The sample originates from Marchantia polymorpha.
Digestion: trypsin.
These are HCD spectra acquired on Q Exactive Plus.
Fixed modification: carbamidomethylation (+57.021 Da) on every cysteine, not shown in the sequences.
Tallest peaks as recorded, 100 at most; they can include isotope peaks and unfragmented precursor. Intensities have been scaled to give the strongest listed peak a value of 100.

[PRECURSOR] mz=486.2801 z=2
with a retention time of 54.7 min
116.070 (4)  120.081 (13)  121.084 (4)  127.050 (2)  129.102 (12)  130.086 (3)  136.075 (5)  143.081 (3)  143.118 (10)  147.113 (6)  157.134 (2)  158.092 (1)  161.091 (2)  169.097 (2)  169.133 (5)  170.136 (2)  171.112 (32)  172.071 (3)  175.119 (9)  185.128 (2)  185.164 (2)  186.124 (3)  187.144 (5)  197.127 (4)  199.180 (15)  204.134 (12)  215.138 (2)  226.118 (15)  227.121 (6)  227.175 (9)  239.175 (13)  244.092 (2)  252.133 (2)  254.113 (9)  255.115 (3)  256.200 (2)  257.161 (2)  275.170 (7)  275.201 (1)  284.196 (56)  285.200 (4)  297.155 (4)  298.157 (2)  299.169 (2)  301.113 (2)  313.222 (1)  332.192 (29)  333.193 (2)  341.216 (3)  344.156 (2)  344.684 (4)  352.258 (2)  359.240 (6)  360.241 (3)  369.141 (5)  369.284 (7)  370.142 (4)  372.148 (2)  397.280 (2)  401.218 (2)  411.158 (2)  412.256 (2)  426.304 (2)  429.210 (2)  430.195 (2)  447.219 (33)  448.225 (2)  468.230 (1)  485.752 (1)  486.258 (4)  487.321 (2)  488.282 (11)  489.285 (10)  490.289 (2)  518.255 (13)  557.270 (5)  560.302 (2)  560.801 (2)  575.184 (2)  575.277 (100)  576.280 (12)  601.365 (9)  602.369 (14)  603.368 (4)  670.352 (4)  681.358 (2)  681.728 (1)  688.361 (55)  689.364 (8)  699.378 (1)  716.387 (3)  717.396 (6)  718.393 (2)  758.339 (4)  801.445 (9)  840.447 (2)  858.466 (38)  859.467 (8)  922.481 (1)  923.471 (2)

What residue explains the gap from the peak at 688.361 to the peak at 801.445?
A residue mass of 113.084, that of leucine or isoleucine (L/I), matches the observed gap of 113.084.

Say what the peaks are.
  575.277 y7
  284.196 b3
  688.361 y8
  858.466 y10
  447.219 y5
  171.112 b2
  332.192 y4
  199.180 internal LL-28
  518.255 y6
  204.134 y2
  576.280 y7+i
  129.102 y1-18
  143.118 a2
  801.445 y9
  227.175 internal LL
  859.467 y10+i
  689.364 y8+i
  275.170 y3
  369.284 a4
  147.113 y1
  285.200 b3+i
  344.684 y8(2+)
  130.086 y1-17
  186.124 y2-18
  341.216 internal GLLG
  333.193 y4+i
  256.200 a3
  448.225 y5+i
  430.195 y5-17
  244.092 internal GAN(+0.98)
  301.113 internal GAN(+0.98)G
  257.161 y3-18
  397.280 b4

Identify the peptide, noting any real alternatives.
IGLLGAN(+0.98)GAGK (prob. 99%)

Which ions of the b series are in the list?
b2, b3 and b4.